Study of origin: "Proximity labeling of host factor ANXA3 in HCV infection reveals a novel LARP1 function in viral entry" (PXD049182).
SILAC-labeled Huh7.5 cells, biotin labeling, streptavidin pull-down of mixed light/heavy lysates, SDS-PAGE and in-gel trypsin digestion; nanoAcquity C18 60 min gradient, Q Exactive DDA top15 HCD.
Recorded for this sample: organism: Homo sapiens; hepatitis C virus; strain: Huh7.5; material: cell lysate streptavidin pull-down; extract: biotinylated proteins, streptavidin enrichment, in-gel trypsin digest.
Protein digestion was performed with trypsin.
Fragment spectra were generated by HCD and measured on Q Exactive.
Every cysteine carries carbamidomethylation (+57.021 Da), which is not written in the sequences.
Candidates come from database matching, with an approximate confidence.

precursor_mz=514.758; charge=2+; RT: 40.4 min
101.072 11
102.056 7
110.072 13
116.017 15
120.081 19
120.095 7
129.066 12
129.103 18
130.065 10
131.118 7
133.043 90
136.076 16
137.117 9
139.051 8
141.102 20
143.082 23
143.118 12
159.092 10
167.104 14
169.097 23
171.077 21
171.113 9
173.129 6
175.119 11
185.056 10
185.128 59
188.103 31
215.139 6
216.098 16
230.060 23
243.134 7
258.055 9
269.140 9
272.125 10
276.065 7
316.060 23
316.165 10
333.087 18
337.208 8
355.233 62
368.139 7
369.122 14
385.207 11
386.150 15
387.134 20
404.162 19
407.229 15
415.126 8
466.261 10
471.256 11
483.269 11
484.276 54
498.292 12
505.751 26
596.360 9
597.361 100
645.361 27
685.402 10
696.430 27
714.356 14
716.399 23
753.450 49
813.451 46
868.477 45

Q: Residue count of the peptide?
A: Residue count: 7.

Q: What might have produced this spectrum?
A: CDKFFRR (very likely, 90%)

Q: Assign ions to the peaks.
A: imm. F = 120.081, a1+ = 133.043, y1+ = 175.119, b2-H2O+ = 258.055, b2+ = 276.065, b3-H2O+ = 386.150, b3-NH3+ = 387.134, b3+ = 404.162, parent-H2O++ = 505.751, y5+ = 753.450, y6+ = 868.477

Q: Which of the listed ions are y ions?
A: y1, y5 and y6.

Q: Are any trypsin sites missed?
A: Missed cleavage count: 2; located after K3 and R6.

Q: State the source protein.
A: Zinc finger protein 667 (ZNF667, Q5HYK9, Homo sapiens), residues 363 to 369.